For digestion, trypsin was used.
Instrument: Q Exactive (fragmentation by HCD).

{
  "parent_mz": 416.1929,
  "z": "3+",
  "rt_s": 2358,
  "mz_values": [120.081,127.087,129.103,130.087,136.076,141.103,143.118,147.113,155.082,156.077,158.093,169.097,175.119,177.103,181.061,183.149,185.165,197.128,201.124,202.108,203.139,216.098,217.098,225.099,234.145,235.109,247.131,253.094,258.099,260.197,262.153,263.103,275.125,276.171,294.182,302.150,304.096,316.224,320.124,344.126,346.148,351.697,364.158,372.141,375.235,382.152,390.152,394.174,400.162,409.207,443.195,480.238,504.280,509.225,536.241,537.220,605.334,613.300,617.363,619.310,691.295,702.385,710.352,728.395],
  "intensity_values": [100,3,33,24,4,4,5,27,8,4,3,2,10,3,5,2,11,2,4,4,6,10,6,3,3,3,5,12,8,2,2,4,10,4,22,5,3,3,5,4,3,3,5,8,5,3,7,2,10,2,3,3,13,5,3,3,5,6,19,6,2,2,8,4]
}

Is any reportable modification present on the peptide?
None to report.

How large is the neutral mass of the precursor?
M = (m/z − 1.00728) × 3 = 1245.557 Da.

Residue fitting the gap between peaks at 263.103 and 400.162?
The interval measures 137.059 and matches histidine (H), residue mass 137.059.

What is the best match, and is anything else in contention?
- FDHHPGFDFK (almost certain)

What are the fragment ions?
* 147.113 = y1+
* 294.182 = y2+
* 409.207 = y3+
* 613.300 = y5+
* 710.352 = y6+
* 263.103 = b2+
* 400.162 = b3+
* 537.220 = b4+
* 691.295 = b6+
* 346.148 = b6++
* 129.103 = y1-H2O+
* 130.087 = y1-NH3+
* 276.171 = y2-H2O+
* 382.152 = b3-H2O+
* 235.109 = a2+
* 509.225 = a4+
* 127.087 = int PG-CO
* 155.082 = int PG
* 225.099 = int DH-CO
* 247.131 = int HH-CO
* 253.094 = int DH
* 275.125 = int HH
* 302.150 = int PGF
* 320.124 = int GFD
* 390.152 = int DHH
* 120.081 = immonium F

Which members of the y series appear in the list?
y1, y2, y3, y5 and y6.

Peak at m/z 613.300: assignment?
What appears at m/z 613.300 is y5+, namely the last 5 residues (GFDFK), charge 1+.